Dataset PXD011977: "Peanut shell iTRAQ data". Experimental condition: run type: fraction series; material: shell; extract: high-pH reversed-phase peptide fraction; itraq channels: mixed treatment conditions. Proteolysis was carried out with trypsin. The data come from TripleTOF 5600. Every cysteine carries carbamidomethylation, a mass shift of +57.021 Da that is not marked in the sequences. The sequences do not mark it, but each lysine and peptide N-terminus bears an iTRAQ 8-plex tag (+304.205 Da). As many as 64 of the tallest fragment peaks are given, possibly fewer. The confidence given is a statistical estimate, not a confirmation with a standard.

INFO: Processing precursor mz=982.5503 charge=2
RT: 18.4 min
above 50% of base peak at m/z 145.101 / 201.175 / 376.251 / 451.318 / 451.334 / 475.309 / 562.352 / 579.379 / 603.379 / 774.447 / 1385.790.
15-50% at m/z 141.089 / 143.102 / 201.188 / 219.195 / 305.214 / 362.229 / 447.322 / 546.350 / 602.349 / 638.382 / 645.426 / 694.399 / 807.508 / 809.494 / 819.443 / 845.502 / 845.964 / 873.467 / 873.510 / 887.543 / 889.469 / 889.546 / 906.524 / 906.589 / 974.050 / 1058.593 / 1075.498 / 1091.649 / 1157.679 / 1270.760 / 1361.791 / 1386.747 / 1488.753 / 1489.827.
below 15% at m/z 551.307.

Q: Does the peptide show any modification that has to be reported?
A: No, none.

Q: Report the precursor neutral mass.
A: 1963.086 Da, where the mass equals 2 times (m/z − 1.00728).

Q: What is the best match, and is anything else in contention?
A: AVQGNVGQVLDQK [99%]

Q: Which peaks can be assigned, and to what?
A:
451.318 → y1
579.379 → y2
694.399 → y3
1091.649 → y7
1361.791 → y10
1489.827 → y11
376.251 → b1
475.309 → b2
603.379 → b3
774.447 → b5
873.510 → b6
1058.593 → b8
1157.679 → b9
1270.760 → b10
1385.790 → b11
562.352 → y2-17
889.546 → y5-17
447.322 → a2
974.050 → precursor-17^2
305.214 → whole tag

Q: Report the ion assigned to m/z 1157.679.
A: The signal at m/z 1157.679 corresponds to b9, namely the first 9 residues (AVQGNVGQV), charge 1+.

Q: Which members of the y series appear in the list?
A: y1, y2, y3, y7, y10 and y11.